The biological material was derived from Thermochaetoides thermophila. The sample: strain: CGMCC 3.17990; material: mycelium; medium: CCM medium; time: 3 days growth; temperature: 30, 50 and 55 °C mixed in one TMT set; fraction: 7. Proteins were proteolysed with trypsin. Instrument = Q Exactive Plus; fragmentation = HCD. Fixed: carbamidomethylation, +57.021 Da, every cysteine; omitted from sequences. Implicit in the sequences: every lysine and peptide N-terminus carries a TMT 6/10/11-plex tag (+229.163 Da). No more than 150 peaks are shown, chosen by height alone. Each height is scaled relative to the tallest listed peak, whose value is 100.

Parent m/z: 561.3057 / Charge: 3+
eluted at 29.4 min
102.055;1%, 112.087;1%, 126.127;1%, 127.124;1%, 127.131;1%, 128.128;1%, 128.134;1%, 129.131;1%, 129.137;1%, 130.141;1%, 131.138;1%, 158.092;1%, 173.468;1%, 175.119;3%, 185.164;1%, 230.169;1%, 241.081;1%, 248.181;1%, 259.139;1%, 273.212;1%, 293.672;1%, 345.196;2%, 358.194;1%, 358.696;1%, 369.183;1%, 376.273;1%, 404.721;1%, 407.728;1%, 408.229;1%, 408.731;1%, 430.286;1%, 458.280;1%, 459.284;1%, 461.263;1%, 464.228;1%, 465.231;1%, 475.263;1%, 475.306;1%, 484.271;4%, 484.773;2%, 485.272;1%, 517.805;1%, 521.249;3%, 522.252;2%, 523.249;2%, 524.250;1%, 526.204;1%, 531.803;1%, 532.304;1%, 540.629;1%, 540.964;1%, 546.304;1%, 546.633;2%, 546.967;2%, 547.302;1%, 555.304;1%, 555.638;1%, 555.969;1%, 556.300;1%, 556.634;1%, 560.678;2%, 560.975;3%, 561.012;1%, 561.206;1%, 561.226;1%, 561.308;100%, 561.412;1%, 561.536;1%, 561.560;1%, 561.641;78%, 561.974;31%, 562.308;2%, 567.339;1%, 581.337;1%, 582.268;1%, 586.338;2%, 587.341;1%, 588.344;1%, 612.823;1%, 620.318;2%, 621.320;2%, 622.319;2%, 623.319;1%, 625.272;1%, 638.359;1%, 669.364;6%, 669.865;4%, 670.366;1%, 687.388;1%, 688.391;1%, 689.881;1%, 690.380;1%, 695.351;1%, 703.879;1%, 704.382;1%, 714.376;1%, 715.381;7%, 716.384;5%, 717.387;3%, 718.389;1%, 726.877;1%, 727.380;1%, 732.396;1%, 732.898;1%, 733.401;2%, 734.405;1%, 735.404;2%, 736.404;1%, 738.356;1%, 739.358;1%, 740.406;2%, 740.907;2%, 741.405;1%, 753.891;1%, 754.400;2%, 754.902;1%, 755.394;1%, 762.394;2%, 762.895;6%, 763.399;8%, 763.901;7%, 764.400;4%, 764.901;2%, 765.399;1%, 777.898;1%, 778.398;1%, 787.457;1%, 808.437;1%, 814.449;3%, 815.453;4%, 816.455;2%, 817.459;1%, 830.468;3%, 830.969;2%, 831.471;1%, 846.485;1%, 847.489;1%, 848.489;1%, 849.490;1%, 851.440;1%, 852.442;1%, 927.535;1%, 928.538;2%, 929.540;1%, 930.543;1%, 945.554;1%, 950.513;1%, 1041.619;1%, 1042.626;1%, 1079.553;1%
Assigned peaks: 112.087 [immonium R-NH3] | 126.127 [reporter ion] | 127.124 [reporter ion] | 127.131 [reporter ion] | 128.128 [reporter ion] | 128.134 [reporter ion] | 129.131 [reporter ion] | 129.137 [reporter ion] | 130.141 [reporter ion] | 131.138 [reporter ion] | 158.092 [y1-NH3] | 175.119 [y1] | 230.169 [cleaved tag] | 259.139 [y2-NH3] | 345.196 [b1] | 430.286 [a2] | 458.280 [b2] | 459.284 [b2 iso1] | 464.228 [y4] | 521.249 [y5] | 522.252 [y5 iso1] | 555.304 [precursor-H2O 3+] | 555.638 [precursor-H2O 3+ iso1] | 555.969 [precursor-H2O 3+ iso2] | 556.300 [precursor-H2O 3+ iso3] | 561.308 [precursor 3+] | 586.338 [b3] | 587.341 [b3 iso1] | 588.344 [b3 iso2] | 612.823 [y11 2+] | 620.318 [y6] | 669.364 [y12 2+] | 669.865 [y12 2+ iso1] | 670.366 [y12 2+ iso2] | 733.401 [y7] | 734.405 [y7 iso1] | 846.485 [y8] | 927.535 [y9-H2O] | 945.554 [y9] | 1079.553 [y10-NH3]
Top candidate: DIQEVILVGGMTR and a sodium ion in place of a proton (+21.982 Da), position not fixed by the fragments
Confidence: probable
Protein: Iron-sulfur cluster biogenesis chaperone, mitochondrial (CTHT_0033740, G0S5V3)
Taxon: Chaetomium thermophilum
Measured neutral mass: 1680.895 Da